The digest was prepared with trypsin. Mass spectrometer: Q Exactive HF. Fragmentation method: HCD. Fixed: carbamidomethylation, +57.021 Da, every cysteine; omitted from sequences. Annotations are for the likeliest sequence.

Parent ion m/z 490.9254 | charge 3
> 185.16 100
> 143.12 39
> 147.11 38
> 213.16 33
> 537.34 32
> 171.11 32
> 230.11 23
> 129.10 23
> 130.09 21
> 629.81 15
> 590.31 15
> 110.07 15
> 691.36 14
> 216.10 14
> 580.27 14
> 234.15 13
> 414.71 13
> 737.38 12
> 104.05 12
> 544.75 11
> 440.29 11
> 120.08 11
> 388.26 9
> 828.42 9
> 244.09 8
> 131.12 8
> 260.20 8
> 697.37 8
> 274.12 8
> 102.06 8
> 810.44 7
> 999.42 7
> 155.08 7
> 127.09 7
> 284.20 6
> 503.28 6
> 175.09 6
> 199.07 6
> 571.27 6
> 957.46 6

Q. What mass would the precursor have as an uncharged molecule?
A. Mass (neutral) 1469.754 Da, computed as (m/z − 1.00728) × 3.

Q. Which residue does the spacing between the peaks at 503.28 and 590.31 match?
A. Peak-to-peak difference 87.03; matches serine (S), residue mass 87.03.

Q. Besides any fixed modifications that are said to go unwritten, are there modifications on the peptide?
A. Yes, as follows: deamidation on N10.

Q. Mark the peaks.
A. 185.16 is a2, 143.12 is int. VA-CO, 147.11 is y1, 213.16 is b2, 171.11 is int. VA, 129.10 is y1-H2O, 130.09 is y1-NH3, 629.81 is y12++, 590.31 is y6, 110.07 is imm. H, 691.36 is y7, 580.27 is y11++, 414.71 is y8++, 104.05 is imm. M, 544.75 is y10++, 388.26 is y4, 828.42 is y8, 244.09 is int. N(+0.98)GA, 260.20 is y2, 102.06 is imm. E, 284.20 is int. IVA, 503.28 is y5, 571.27 is y11-H2O++, 957.46 is y9

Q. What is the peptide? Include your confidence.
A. VIVAMEHTSN(+0.98)GAIK (prob. 99%)

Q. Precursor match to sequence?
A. theoretical_mz=490.9255; error=-0.3 ppm.

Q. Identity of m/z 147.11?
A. m/z 147.11 corresponds to y1, i.e. the last residue (K), charge 1+.